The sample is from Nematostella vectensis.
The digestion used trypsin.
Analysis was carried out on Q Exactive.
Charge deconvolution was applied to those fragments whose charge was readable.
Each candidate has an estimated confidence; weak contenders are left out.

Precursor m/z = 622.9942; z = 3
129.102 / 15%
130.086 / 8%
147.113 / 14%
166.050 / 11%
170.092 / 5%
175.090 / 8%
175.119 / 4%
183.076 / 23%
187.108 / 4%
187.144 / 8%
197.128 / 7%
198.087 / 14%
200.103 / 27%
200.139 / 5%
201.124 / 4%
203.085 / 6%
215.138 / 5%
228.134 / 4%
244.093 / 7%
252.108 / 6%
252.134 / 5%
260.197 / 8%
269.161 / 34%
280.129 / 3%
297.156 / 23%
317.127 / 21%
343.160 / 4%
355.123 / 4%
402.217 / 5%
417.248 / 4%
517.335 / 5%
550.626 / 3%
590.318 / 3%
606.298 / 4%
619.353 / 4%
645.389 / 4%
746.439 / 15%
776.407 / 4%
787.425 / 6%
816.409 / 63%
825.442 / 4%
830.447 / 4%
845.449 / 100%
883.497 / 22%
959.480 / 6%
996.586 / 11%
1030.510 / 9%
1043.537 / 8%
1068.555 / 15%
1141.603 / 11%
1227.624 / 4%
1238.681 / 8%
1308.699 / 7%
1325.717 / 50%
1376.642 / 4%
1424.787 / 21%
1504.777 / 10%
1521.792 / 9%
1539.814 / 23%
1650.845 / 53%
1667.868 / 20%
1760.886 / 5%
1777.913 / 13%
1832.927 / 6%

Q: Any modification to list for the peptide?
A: No modifications to list.

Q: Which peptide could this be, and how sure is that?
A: AQQDVSNQLHTQGSLLK
Assignment confidence: firm, 99%

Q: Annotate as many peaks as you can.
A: {"y1-18": 129.102, "y1-17": 130.086, "y1": 147.113, "b2-17": 183.076, "internal-VS": 187.108, "y3^2": 187.144, "b2": 200.103, "internal-SL": 201.124, "internal-QD": 244.093, "y2": 260.197, "internal-QDV": 343.160, "y5": 517.335, "y6": 645.389, "y7": 746.439, "y15-18^2": 825.442, "y8": 883.497, "y9": 996.586, "y11": 1238.681, "y12-17": 1308.699, "y12": 1325.717, "y13": 1424.787, "y14-18": 1521.792, "y14": 1539.814, "y15-17": 1650.845, "y15": 1667.868, "y16-18": 1777.913}

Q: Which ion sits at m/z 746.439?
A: m/z 746.439 is labelled y7, which refers to the last 7 residues (TQGSLLK), charge 1+.

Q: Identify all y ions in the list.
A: y1, y2, y3, y5, y6, y7, y8, y9, y11, y12, y13, y14 and y15.

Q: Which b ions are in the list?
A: b2.